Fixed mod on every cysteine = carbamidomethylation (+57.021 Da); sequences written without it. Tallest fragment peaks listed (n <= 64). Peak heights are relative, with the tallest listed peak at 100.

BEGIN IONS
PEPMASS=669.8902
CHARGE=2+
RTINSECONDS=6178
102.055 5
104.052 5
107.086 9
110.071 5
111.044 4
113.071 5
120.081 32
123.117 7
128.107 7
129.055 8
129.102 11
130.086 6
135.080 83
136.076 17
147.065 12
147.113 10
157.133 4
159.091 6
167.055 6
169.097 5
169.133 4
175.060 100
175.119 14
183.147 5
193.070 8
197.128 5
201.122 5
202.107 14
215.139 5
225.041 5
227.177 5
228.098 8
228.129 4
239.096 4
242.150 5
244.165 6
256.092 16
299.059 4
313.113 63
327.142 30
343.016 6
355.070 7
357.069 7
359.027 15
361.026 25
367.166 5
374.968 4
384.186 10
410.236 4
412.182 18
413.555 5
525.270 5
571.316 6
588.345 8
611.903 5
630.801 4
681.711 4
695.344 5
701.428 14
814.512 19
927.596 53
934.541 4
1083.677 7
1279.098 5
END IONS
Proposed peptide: (+26)-NDGVLLLQALTR, 0.90
PTMs: an acetaldehyde adduct on the N-terminus
Mass error: -0.6 ppm
Share of listed intensity explained: 31%
Bond coverage: 7 of 11
Protein: General vesicular transport factor p115 (Uso1, Q9Z1Z0)
Position in protein: 184-195
Annotated peaks: [(113.07, "a1"), (175.12, "y1"), (228.10, "a2"), (256.09, "b2"), (313.11, "b3"), (384.19, "a4"), (412.18, "b4"), (525.27, "b5"), (571.32, "y5-NH3"), (588.35, "y5"), (701.43, "y6"), (814.51, "y7"), (927.60, "y8"), (1083.68, "y10")]

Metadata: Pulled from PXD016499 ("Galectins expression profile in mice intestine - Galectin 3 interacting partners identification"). Source species: Mus musculus. Sample details: strain: C57BL/6; material: jejunum enterocytes. Proteolysis was carried out with trypsin. Fragmentation = HCD.